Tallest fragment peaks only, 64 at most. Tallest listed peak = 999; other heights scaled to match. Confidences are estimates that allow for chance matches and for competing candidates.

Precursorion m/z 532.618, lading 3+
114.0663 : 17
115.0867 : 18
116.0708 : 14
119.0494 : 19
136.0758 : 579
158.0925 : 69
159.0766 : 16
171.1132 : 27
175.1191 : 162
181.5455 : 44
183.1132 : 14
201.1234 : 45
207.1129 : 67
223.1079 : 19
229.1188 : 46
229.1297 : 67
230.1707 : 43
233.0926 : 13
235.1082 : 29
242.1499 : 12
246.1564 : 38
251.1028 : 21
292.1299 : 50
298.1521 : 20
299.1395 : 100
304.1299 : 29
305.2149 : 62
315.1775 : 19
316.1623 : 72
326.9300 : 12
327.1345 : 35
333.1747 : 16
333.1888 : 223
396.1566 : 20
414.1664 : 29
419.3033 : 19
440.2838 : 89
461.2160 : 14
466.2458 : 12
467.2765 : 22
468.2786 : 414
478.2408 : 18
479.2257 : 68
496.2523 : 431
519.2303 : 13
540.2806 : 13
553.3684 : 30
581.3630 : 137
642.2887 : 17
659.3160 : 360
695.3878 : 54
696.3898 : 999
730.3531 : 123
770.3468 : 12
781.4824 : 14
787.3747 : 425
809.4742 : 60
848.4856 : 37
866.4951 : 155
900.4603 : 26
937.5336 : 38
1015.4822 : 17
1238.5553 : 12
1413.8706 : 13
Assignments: {"175.1191": "y1", "246.1564": "y2", "333.1888": "y3", "496.2523": "y4", "659.3160": "y5", "730.3531": "y6", "787.3747": "y7", "900.4603": "y8", "1015.4822": "y9", "468.2786": "b1", "581.3630": "b2", "696.3898": "b3", "809.4742": "b4", "866.4951": "b5", "937.5336": "b6", "158.0925": "y1-NH3", "229.1297": "y2-NH3", "315.1775": "y3-H2O", "316.1623": "y3-NH3", "478.2408": "y4-H2O", "479.2257": "y4-NH3", "642.2887": "y5-NH3", "770.3468": "y7-NH3", "848.4856": "b5-H2O", "440.2838": "a1", "553.3684": "a2", "781.4824": "a4", "159.0766": "SA internal", "171.1132": "LG internal", "201.1234": "LD-CO internal", "207.1129": "AY-CO internal", "223.1079": "YS-CO internal", "229.1188": "LD internal", "233.0926": "YS-H2O internal", "235.1082": "AY internal", "242.1499": "LGA internal", "251.1028": "YS internal", "292.1299": "GAY internal", "299.1395": "YY-CO internal", "327.1345": "YY internal", "396.1566": "YYS-H2O internal", "414.1664": "YYS internal", "136.0758": "imm(Y)", "305.2149": "whole tag"}
First choice: [+304.2071]-YLDLGAYYSAR - very strong
Mods: a TMTpro tag on the N-terminus
Molecular formula: C68[13C]7H111N15[15N]2O21
Monoisotopic mass: 1594.8316 Da
Cleavages seen: 10 of 10
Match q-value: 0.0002
Organism: Mus musculus
Precursor neutral mass: 1594.832 Da
Stretches of unproven order: none

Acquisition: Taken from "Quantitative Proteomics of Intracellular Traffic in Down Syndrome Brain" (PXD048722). Source species: Mus musculus. Sample details: strain: Ts65Dn x B6C3F1 offspring; material: cerebral cortex synaptic fraction; extract: Triton-insoluble synaptic fraction. enzyme=trypsin. Source instrument: Orbitrap Fusion.